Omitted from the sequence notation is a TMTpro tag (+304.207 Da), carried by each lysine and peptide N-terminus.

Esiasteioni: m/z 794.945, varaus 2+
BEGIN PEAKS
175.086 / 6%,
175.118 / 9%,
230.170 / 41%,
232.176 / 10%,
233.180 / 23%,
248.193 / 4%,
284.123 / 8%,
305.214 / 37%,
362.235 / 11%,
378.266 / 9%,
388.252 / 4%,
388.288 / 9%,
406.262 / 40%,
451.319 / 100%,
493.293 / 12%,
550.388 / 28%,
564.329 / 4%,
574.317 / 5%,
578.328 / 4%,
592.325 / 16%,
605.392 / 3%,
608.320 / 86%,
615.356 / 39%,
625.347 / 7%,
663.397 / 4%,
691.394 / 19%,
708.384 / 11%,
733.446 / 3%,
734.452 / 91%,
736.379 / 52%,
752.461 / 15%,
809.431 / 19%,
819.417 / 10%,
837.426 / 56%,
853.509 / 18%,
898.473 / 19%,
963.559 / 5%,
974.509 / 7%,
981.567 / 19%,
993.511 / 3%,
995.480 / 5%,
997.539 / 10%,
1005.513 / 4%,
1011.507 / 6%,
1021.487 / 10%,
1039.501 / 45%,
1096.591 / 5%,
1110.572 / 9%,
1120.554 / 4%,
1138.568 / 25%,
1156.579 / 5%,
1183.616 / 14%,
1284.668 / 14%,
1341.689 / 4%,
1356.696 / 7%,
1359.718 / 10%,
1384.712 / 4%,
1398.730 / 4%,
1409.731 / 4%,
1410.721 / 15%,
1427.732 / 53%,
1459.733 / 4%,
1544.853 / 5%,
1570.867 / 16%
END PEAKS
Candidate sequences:
1. TSDQTW[Oxidation]VK, probability 90%
Molecular formula: C58[13C]14H115N13[15N]4O22
Calculated monoisotopic mass: 1587.8754 Da
Matched intensity: 63%
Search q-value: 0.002
Protein: Cytoplasmic dynein 1 heavy chain 1 (Dync1h1, Q9JHU4)
Order not shown by the fragments: none
Peaks accounted for:
BEGIN PEAKS
175.086 / 6% [?],
175.118 / 9% [?],
230.170 / 41% [?],
232.176 / 10% [?],
233.180 / 23% [?],
248.193 / 4% [?],
284.123 / 8% [?],
305.214 / 37% [cleaved tag],
362.235 / 11% [?],
378.266 / 9% [a1],
388.252 / 4% [?],
388.288 / 9% [?],
406.262 / 40% [b1],
451.319 / 100% [y1],
493.293 / 12% [b2],
550.388 / 28% [y2],
564.329 / 4% [?],
574.317 / 5% [?],
578.328 / 4% [?],
592.325 / 16% [?],
605.392 / 3% [?],
608.320 / 86% [b3],
615.356 / 39% [?],
625.347 / 7% [?],
663.397 / 4% [?],
691.394 / 19% [?],
708.384 / 11% [a4],
733.446 / 3% [?],
734.452 / 91% [y3-H2O],
736.379 / 52% [b4],
752.461 / 15% [y3],
809.431 / 19% [a5],
819.417 / 10% [b5-H2O],
837.426 / 56% [b5],
853.509 / 18% [y4],
898.473 / 19% [?],
963.559 / 5% [y5-H2O],
974.509 / 7% [?],
981.567 / 19% [y5],
993.511 / 3% [?],
995.480 / 5% [?],
997.539 / 10% [?],
1005.513 / 4% [?],
1011.507 / 6% [a6],
1021.487 / 10% [b6-H2O],
1039.501 / 45% [b6],
1096.591 / 5% [y6],
1110.572 / 9% [a7],
1120.554 / 4% [b7-H2O],
1138.568 / 25% [b7],
1156.579 / 5% [?],
1183.616 / 14% [y7],
1284.668 / 14% [?],
1341.689 / 4% [?],
1356.696 / 7% [?],
1359.718 / 10% [?],
1384.712 / 4% [?],
1398.730 / 4% [?],
1409.731 / 4% [?],
1410.721 / 15% [?],
1427.732 / 53% [?],
1459.733 / 4% [?],
1544.853 / 5% [?],
1570.867 / 16% [?]
END PEAKS

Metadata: This sample is of Mus musculus origin. Sample details: strain: C57BL/6J; genotype: wild type; mixed in run: ages 6, 15, 24 and 30 months. Protease used: trypsin. Source instrument: Orbitrap Fusion Lumos.